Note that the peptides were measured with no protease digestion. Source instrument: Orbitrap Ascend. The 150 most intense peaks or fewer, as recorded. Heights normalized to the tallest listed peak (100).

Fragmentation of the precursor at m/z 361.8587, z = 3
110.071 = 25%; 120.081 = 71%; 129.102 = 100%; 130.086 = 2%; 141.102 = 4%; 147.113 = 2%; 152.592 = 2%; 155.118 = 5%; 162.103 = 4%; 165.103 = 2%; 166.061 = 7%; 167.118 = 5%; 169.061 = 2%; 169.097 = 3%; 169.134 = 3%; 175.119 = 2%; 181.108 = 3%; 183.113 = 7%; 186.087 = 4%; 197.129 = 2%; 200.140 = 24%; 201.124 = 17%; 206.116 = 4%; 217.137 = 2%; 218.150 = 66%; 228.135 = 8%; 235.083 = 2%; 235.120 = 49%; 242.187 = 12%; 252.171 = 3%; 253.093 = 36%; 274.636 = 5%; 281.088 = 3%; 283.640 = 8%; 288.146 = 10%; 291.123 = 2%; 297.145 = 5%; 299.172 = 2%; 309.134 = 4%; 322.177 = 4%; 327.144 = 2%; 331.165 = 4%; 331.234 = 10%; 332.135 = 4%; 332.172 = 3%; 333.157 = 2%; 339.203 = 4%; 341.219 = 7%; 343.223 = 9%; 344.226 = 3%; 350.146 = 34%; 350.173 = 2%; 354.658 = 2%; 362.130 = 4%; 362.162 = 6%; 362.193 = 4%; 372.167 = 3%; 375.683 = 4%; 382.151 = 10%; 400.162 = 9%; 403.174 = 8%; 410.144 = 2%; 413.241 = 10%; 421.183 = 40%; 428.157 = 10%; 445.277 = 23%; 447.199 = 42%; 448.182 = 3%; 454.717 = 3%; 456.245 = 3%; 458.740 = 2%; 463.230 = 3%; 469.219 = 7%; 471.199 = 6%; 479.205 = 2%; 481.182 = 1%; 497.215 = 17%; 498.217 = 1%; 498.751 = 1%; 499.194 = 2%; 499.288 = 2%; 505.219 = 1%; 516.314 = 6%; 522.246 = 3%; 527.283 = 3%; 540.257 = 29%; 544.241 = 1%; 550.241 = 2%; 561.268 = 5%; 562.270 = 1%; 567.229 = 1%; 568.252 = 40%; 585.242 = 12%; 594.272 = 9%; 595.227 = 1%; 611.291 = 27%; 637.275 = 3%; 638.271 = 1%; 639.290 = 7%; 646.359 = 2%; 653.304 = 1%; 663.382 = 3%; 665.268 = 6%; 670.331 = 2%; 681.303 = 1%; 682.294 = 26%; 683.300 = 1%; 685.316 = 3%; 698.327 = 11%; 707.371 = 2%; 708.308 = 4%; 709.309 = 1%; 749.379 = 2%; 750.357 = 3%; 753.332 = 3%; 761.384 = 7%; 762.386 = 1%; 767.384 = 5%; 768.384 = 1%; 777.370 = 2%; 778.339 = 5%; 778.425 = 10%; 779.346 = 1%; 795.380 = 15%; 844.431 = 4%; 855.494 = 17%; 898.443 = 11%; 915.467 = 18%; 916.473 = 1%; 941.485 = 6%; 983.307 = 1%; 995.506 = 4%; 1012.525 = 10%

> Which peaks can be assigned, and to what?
{"218.150": "y2", "331.234": "y3", "445.277": "y4", "516.314": "y5", "663.382": "y6", "915.467": "y8", "1012.525": "y9", "169.097": "b2", "421.183": "b4", "568.252": "b5", "639.290": "b6", "753.332": "b7", "200.140": "y2-H2O", "201.124": "y2-NH3", "499.288": "y5-NH3", "646.359": "y6-NH3", "761.384": "y7-NH3", "898.443": "y8-NH3", "288.146": "b3-H2O", "403.174": "b4-H2O", "550.241": "b5-H2O", "141.102": "a2", "540.257": "a5", "611.291": "a6", "299.172": "int. ANI", "333.157": "int. FAN", "350.146": "int. PHD", "400.162": "int. HDF", "448.182": "int. DFAN", "471.199": "int. HDFA", "497.215": "int. PHDF", "682.294": "int. PHDFAN", "110.071": "imm. H", "120.081": "imm. F", "498.217": "int. PHDF+i", "683.300": "int. PHDFAN+i", "762.386": "y7-NH3+i", "916.473": "y8+i"}

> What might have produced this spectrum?
APHDFANIKA
Match probability: 0.99

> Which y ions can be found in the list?
y2, y3, y4, y5, y6, y8 and y9.